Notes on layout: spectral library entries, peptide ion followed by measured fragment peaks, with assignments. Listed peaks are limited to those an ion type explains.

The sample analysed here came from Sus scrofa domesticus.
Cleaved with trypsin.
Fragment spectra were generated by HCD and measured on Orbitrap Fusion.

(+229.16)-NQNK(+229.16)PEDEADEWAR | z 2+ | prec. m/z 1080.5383
- (175.1185,59) = y1
- (230.1695,70) = whole tag
- (246.1558,10) = y2
- (316.2168,15) = a1
- (344.2123,26) = b1
- (432.2347,33) = y3
- (472.2688,13) = b2
- (561.2764,100) = y4
- (586.3115,22) = b3
- (642.8480,22) = b7^2+
- (747.3408,23) = y6
- (800.4041,38) = b10^2+
- (864.9241,20) = b11^2+
- (865.4255,26) = b11^2+ 13C
- (876.3826,71) = y7
- (915.5747,15) = a4
- (943.5720,31) = b4
- (957.9644,11) = b12^2+
- (991.4155,19) = y8
- (993.4888,12) = b13^2+
- (1071.5256,10) = p-H2O^2+
- (1072.0242,74) = p-NH3^2+
- (1217.5024,38) = y10
- (1284.6932,20) = b7
Chance of being right: 0.99

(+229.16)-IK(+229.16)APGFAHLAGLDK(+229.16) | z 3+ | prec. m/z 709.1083
- (110.0712,60) = imm. H
- (120.0807,21) = imm. F
- (169.0970,12) = int. AP
- (230.1700,100) = whole tag
- (343.2540,11) = b1
- (350.7597,17) = b2^2+
- (376.2755,58) = y1
- (463.3122,14) = b5^2+
- (491.2995,14) = y2
- (536.8494,34) = b6^2+
- (572.3674,42) = b7^2+
- (640.8965,45) = b8^2+
- (661.4072,34) = y4
- (697.4371,12) = b9^2+
- (697.9393,12) = b9^2+ 13C
- (700.5114,17) = b2
- (732.4437,62) = y5
- (771.5481,10) = b3
- (845.5259,28) = y6
- (1072.6871,13) = b6
- (1143.7246,22) = b7
Chance of being right: 0.99

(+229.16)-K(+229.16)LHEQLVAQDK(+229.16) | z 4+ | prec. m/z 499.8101
- (101.0708,7) = imm. Q
- (110.0711,61) = imm. H
- (230.1699,55) = whole tag
- (301.1785,10) = y3-H2O^2+
- (322.8757,10) = b4^3+
- (350.7593,15) = b2^2+
- (365.5624,37) = b5^3+
- (376.2756,65) = y1
- (419.2888,52) = b3^2+
- (483.8105,88) = b4^2+
- (491.3024,39) = y2
- (547.8395,100) = b5^2+
- (602.3348,13) = y3-NH3
- (604.3815,26) = b6^2+
- (619.3604,17) = y3
- (690.3972,26) = y4
Chance of being right: 0.99

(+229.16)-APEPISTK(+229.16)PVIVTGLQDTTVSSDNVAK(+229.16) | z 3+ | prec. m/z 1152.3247
- (230.1698,100) = whole tag
- (273.2121,33) = a1
- (301.2071,70) = b1
- (376.2756,29) = y1
- (447.3127,33) = y2
- (499.3082,8) = a3
- (527.3026,31) = b3
- (546.3817,10) = y3
- (641.8918,34) = b8^2+
- (660.4235,32) = y4
- (690.4181,5) = b9^2+
- (737.4407,9) = b5
- (739.9521,44) = b10^2+
- (775.4532,9) = y5
- (796.4942,47) = b11^2+
- (846.0283,30) = b12^2+
- (862.4830,12) = y6
- (896.5518,12) = b13^2+
- (897.0549,15) = b13^2+ 13C
- (925.0623,19) = b14^2+
- (949.5144,39) = y7
- (981.6045,10) = b15^2+
- (1045.6355,7) = b16^2+
- (1048.5836,13) = y8
- (1103.1458,11) = b17^2+
- (1146.6555,7) = p-NH3^3+
- (1149.6289,7) = y9
- (1250.6798,9) = y10
Chance of being right: 0.99

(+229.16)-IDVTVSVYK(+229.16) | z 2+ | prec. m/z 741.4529
- (136.0753,12) = imm. Y
- (230.1697,100) = whole tag
- (315.2592,9) = a1
- (343.2541,13) = b1
- (376.2757,50) = y1
- (458.2817,29) = b2
- (539.3395,12) = y2
- (557.3448,8) = b3
- (658.3987,8) = b4
- (725.4426,10) = y4
- (844.4977,7) = b6
- (925.5579,12) = y6
- (1024.6260,6) = y7
- (1139.6549,6) = y8
Chance of being right: 0.99